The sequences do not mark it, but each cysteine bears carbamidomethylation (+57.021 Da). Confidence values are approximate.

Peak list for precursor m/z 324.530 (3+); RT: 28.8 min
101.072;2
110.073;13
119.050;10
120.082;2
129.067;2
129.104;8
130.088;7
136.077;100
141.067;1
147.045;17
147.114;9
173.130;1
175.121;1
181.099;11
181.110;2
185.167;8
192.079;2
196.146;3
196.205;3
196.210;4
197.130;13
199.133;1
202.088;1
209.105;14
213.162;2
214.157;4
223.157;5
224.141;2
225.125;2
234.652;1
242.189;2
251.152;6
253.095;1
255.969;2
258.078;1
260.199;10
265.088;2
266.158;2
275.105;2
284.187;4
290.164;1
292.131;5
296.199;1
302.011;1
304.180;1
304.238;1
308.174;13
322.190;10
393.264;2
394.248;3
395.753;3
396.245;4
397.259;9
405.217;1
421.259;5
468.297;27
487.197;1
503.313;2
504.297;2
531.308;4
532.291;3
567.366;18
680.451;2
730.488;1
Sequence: YQLVAHIK, secure, 99%
Modified residues: none
Molecular formula: C46H74N12O11
Monoisotopic mass: 970.5600 Da
Cleavages seen: 6 of 7
Precursor neutral mass: 970.568 Da
Labelled peaks:
101.072;2 "immonium Q"
110.073;13 "immonium H"
119.050;10 "?"
120.082;2 "?"
129.067;2 "?"
129.104;8 "y1-H2O"
130.088;7 "y1-NH3"
136.077;100 "immonium Y"
141.067;1 "?"
147.045;17 "?"
147.114;9 "y1"
173.130;1 "?"
175.121;1 "?"
181.099;11 "?"
181.110;2 "internal AH-CO"
185.167;8 "internal LV-CO"
192.079;2 "?"
196.146;3 "?"
196.205;3 "?"
196.210;4 "?"
197.130;13 "?"
199.133;1 "y3²⁺"
202.088;1 "?"
209.105;14 "internal AH"
213.162;2 "internal LV"
214.157;4 "?"
223.157;5 "internal HI-CO"
224.141;2 "?"
225.125;2 "?"
234.652;1 "y4²⁺"
242.189;2 "y2-H2O"
251.152;6 "internal HI"
253.095;1 "?"
255.969;2 "?"
258.078;1 "?"
260.199;10 "y2"
265.088;2 "?"
266.158;2 "?"
275.105;2 "b2-NH3"
284.187;4 "y5²⁺"
290.164;1 "?"
292.131;5 "b2"
296.199;1 "?"
302.011;1 "?"
304.180;1 "?"
304.238;1 "?"
308.174;13 "internal VAH"
322.190;10 "internal AHI"
393.264;2 "?"
394.248;3 "?"
395.753;3 "?"
396.245;4 "y7-NH3²⁺"
397.259;9 "y3"
405.217;1 "b3"
421.259;5 "internal LVAH"
468.297;27 "y4"
487.197;1 "?"
503.313;2 "?"
504.297;2 "?"
531.308;4 "?"
532.291;3 "?"
567.366;18 "y5"
680.451;2 "y6"
730.488;1 "?"

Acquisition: This one is from Homo sapiens. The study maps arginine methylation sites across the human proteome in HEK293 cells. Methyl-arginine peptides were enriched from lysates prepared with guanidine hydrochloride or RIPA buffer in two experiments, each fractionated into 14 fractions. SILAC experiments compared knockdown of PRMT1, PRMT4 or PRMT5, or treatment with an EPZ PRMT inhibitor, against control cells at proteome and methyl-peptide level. Sample details: strain: HEK293; material: cells; fraction: 03. Proteins were cut into peptides with trypsin. Acquired with HCD fragmentation.